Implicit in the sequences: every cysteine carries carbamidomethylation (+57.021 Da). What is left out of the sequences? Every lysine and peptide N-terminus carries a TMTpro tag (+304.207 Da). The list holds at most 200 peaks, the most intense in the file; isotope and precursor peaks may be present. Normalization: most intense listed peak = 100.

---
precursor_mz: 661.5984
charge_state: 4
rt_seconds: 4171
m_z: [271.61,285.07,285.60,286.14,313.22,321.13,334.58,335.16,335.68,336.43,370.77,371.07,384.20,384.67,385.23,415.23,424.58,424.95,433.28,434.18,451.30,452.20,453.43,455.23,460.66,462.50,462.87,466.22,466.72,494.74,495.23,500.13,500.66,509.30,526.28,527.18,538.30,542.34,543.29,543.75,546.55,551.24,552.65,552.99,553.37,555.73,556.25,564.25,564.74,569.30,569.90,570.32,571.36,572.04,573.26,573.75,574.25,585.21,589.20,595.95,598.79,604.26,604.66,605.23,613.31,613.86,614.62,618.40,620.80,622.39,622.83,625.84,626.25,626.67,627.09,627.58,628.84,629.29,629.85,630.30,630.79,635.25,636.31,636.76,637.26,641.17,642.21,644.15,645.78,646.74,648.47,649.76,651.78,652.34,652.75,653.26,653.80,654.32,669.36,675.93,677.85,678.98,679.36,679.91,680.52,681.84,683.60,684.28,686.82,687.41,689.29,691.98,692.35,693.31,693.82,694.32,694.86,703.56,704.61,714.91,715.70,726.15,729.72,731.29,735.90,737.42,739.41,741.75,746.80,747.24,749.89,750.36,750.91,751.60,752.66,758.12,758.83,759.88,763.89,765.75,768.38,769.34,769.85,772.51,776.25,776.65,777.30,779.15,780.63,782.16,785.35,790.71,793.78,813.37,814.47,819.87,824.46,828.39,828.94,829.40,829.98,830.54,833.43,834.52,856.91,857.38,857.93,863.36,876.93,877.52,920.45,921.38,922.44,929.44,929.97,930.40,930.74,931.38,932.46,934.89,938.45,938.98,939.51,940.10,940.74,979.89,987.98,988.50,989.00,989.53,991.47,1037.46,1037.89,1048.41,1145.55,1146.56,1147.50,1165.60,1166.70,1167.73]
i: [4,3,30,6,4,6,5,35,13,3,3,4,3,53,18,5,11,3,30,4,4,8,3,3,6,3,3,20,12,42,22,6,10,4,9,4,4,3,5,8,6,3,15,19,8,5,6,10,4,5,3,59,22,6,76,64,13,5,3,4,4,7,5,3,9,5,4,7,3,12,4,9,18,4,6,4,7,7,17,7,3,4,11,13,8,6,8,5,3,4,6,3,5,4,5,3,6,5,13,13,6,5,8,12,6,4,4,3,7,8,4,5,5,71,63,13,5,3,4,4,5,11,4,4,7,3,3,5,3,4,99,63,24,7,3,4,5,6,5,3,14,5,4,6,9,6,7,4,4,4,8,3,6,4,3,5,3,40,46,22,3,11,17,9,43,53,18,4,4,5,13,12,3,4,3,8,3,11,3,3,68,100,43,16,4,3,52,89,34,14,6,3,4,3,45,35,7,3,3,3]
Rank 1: QHVVYGPWNLPQSGYSHLTR
Estimated confidence: very strong, 99%
Theoretical neutral mass: 2642.3678 Da
Precursor mass error: -1.3 ppm
Explained intensity: 43%
Cleavages seen: 14 of 19
Protein: Extracellular matrix protein 1 (ECM1, A0A5K1UPK1)
Residues: 213-232
Taxon: Macaca mulatta
Measured neutral mass: 2642.364 Da
Assignments: 526.28 (y_4), 613.31 (y_5), 776.25 (y_6), 833.43 (y_7), 920.45 (y_8), 1145.55 (y_10), 573.26 (y_10^2), 629.85 (y_11^2), 828.39 (y_14^2), 857.38 (y_15^2), 938.45 (y_16^2), 626.25 (y_16^3), 987.98 (y_17^2), 433.28 (b_1), 570.32 (b_2), 285.60 (b_2^2), 669.36 (b_3), 335.16 (b_3^2), 768.38 (b_4), 384.67 (b_4^2), 931.38 (b_5), 466.22 (b_5^2), 988.50 (b_6), 494.74 (b_6^2), 636.31 (b_8^2), 693.31 (b_9^2), 749.89 (b_10^2), 434.18 (b_1 13C), 527.18 (y_4 13C), 571.36 (b_2 13C), 769.34 (b_4 13C), 834.52 (y_7 13C), 932.46 (b_5 13C), 1146.56 (y_10 13C)

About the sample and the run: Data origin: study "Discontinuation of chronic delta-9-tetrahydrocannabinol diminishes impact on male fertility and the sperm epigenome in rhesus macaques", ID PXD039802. The specimen is from Macaca mulatta. Recorded for this sample: run type: fraction series; material: seminal fluid; mixed conditions: pre-THC, moderate THC, heavy THC and post-discontinuation samples plus pooled reference. The peptides come from proteins digested with trypsin. MS used: Orbitrap Fusion. Fragment tolerance: 0.5 m/z.